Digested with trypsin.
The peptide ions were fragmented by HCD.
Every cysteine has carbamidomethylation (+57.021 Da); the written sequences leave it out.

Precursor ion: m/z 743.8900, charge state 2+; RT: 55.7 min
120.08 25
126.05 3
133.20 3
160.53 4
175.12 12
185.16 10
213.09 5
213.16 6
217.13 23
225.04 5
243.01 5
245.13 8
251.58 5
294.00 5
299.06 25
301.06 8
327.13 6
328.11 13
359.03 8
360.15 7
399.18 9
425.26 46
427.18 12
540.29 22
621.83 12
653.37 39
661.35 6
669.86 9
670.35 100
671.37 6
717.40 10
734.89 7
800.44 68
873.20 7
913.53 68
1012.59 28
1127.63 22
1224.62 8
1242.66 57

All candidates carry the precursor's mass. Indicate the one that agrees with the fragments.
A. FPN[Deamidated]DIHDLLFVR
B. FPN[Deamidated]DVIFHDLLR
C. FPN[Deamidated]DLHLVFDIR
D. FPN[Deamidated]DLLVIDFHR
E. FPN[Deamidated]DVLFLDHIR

The answer is E. b and y ions matched: 8 for A, 11 for B, 8 for C, 8 for D and 13 for E.

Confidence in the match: secure, 99%
Peak identities: imm(F) (120.08), y(1) (175.12), int(VL-28) (185.16), int(PN[Deamidated]) (213.09), int(VL) (213.16), a(2) (217.13), b(2) (245.13), int(PN[Deamidated]D) (328.11), b(3) (360.15), y(3) (425.26), int(PN[Deamidated]DV) (427.18), y(4) (540.29), y(10)^2+ (621.83), y(5) (653.37), y(11)-18^2+ (661.35), y(11)^2+ (670.35), parent-18^2+ (734.89), y(6) (800.44), y(7) (913.53), y(8) (1012.59), y(9) (1127.63), y(10)-18 (1224.62), y(10) (1242.66)